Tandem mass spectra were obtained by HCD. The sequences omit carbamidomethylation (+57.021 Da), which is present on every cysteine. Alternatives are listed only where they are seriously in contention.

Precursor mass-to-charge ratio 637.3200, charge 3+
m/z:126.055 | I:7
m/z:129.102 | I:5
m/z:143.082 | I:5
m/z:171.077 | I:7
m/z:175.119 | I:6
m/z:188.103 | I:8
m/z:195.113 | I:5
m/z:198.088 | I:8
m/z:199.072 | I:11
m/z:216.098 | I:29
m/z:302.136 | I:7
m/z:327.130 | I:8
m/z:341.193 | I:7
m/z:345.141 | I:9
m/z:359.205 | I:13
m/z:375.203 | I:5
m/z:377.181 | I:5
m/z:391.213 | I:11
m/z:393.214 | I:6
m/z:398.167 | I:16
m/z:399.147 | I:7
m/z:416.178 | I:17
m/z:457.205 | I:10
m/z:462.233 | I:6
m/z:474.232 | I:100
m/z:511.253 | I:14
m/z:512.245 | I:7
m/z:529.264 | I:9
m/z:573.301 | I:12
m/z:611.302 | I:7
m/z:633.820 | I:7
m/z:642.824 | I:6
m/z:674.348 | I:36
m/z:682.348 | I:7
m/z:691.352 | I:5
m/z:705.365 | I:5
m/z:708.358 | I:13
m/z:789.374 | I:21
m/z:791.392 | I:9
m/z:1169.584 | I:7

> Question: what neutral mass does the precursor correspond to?
The value is 1908.938 Da, the product of (m/z − 1.00728) and 3.

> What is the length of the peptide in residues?
18 residues long.

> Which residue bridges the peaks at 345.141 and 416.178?
Difference 71.037, in line with alanine (A) (residue mass 71.037).

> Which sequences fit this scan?
1. NTEALPPPTSLDTVPSRD 99%

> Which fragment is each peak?
188.10  a2
195.11  PP internal
198.09  b2-H2O
199.07  b2-NH3
216.10  b2
302.14  TEA internal
327.13  b3-H2O
341.19  PSR internal
345.14  b3
377.18  y3
393.21  PPPT internal
398.17  b4-H2O
399.15  b4-NH3
416.18  b4
457.21  y4-NH3
474.23  y4
511.25  b5-H2O
529.26  b5
573.30  y5
611.30  PPTSLD internal
633.82  y12-H2O^2+
642.82  y12^2+
674.35  y6
682.35  y13-H2O^2+
691.35  y13^2+
705.37  b7-H2O
789.37  y7
1169.58  y11-H2O

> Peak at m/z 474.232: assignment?
That peak, m/z 474.232, is y4: the last 4 residues (PSRD), charge 1+.

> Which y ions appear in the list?
y3, y4, y5, y6, y7, y12 and y13.

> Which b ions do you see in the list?
b2, b3, b4 and b5.